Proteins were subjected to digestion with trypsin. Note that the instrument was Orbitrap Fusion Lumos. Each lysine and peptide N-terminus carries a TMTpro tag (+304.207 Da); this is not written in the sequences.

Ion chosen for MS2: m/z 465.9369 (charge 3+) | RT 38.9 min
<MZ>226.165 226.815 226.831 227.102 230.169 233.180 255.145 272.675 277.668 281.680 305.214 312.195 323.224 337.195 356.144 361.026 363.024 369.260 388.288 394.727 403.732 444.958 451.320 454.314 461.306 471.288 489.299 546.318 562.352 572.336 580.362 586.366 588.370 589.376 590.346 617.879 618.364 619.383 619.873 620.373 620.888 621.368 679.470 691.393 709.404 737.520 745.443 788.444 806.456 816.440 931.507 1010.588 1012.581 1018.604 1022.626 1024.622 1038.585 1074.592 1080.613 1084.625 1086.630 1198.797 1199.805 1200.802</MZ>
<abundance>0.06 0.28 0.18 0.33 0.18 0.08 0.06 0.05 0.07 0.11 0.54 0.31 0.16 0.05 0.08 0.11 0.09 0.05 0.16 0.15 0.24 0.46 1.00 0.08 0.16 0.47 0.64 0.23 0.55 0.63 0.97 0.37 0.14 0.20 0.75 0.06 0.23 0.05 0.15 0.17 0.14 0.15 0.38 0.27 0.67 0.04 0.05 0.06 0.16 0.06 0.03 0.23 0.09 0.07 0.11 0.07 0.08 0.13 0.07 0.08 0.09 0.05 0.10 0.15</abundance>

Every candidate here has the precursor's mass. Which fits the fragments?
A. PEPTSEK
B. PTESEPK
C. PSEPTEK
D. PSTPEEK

PSTPEEK, choice D. Matches among the b and y ions: 4 for A, 2 for B, 5 for C and 9 for D.

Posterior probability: 99%
Fragment annotation: 226.165 y1++, 227.102 internal PE, 281.680 y2-H2O++, 305.214 tag ion, 356.144 internal PEE, 394.727 y4-H2O++, 403.732 y4++, 451.320 y1+, 461.306 a2+, 471.288 b2-H2O+, 489.299 b2+, 562.352 a3+, 572.336 b3-H2O+, 580.362 y2+, 590.346 b3+, 691.393 y3-H2O+, 709.404 y3+, 788.444 y4-H2O+, 806.456 y4+, 816.440 b5+